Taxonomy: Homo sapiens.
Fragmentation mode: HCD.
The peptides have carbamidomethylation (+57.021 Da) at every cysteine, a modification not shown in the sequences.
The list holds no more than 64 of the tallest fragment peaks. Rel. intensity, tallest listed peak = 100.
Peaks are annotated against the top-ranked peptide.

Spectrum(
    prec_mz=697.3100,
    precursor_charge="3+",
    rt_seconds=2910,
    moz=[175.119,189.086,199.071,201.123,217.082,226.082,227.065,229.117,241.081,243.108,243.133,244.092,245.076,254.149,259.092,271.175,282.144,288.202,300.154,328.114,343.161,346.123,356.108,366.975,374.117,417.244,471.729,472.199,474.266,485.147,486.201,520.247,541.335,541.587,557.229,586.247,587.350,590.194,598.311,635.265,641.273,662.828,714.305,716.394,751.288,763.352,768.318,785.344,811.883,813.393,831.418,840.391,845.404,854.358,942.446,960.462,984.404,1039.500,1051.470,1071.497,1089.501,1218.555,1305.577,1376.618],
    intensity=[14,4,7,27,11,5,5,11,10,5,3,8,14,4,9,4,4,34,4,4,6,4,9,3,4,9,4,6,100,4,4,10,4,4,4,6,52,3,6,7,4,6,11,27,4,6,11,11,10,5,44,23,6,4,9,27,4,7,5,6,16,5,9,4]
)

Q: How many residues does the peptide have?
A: Residue count: 18.

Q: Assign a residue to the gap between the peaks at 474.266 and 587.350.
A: The match is leucine or isoleucine (L/I): gap 113.084, residue mass 113.084.

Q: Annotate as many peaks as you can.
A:
- 175.12: y1
- 189.09: SE-CO internal
- 199.07: SE-H2O internal
- 201.12: a2
- 217.08: SE internal
- 226.08: NE-H2O internal
- 227.07: ED-H2O internal
- 229.12: b2
- 241.08: EE-H2O internal
- 243.11: NQ internal
- 243.13: EL internal
- 244.09: NE internal
- 245.08: ED internal
- 259.09: EE internal
- 271.18: y2-NH3
- 282.14: ELG-H2O internal
- 288.20: y2
- 300.15: ELG internal
- 328.11: SEE-H2O internal
- 343.16: b3
- 346.12: SEE internal
- 356.11: EED-H2O internal
- 374.12: EED internal
- 417.24: y3
- 471.73: y8-H2O^2
- 472.20: b4
- 474.27: y4
- 586.25: b5
- 587.35: y5
- 714.31: b6
- 716.39: y6
- 768.32: b7-NH3
- 785.34: b7
- 831.42: y7
- 854.36: b8-H2O
- 942.45: y8-H2O
- 960.46: y8
- 1071.50: y9-H2O
- 1089.50: y9
- 1218.56: y10
- 1305.58: y11
- 1376.62: y12

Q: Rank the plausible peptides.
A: N(+0.98)LNENQASEEEDELGELR
How sure: 0.95
Competing matches: nothing close

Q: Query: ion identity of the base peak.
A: Ion y4 is the peak at m/z 474.266: the last 4 residues (GELR), charge 1+.

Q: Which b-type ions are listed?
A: b2, b3, b4, b5, b6 and b7.

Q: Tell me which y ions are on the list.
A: y1, y2, y3, y4, y5, y6, y7, y8, y9, y10, y11 and y12.